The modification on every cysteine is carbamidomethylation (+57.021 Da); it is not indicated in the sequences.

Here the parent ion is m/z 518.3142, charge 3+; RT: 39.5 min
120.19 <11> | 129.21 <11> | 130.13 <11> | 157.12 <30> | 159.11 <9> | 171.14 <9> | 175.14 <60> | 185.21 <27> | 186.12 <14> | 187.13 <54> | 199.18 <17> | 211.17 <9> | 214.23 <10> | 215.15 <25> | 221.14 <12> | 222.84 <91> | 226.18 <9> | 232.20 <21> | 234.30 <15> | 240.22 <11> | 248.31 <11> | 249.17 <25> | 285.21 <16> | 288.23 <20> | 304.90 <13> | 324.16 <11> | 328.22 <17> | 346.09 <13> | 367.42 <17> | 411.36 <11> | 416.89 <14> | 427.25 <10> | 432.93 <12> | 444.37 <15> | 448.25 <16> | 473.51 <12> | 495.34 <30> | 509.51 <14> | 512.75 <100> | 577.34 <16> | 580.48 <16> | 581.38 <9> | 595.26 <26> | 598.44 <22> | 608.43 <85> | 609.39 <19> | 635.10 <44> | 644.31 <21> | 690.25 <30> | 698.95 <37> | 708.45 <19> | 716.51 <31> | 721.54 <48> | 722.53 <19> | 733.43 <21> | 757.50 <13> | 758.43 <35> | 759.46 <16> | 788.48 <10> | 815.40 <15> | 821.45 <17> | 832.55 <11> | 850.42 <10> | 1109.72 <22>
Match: RQPLLIVSSDLRR
Posterior probability: 99%
Formula: C67H121N23O19
Intensity explained: 51%
Protein match: Phosphoglycerate mutase (MSMEI_4467, I7GCI6)
Location: 48-60
Observed mass: 1551.921 Da
Stretches of unproven order: P3-L4, S8-D10, L11-R12
Ion assignments:
ion	m/z
prec-18^3	512.75
y3^2	222.84
b5	608.43
y1	175.14
b6	721.54
y11^2	635.10
y12^2	698.95
y1-18	157.12
b4	495.34
b10	1109.72
y6	733.43
b6+i	722.53
b5+i	609.39
y6^2	367.42
b2	285.21
a5	580.48
y3	444.37
y7^2	416.89
b5^2	304.90
y8^2	473.51
a1	129.21
b4^2	248.31
y7	832.55

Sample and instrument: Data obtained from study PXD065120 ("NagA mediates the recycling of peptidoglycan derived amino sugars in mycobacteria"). The sample analysed here came from Mycolicibacterium smegmatis. Conditions of this sample: material: whole cells; medium: Middlebrook 7H9; time: mid-exponential phase (OD600 0.8); genotype: wild type. The enzyme used for digestion was trypsin. Data were collected on Orbitrap Fusion. Fragments were measured at unit resolution, so match them within 0.5 m/z.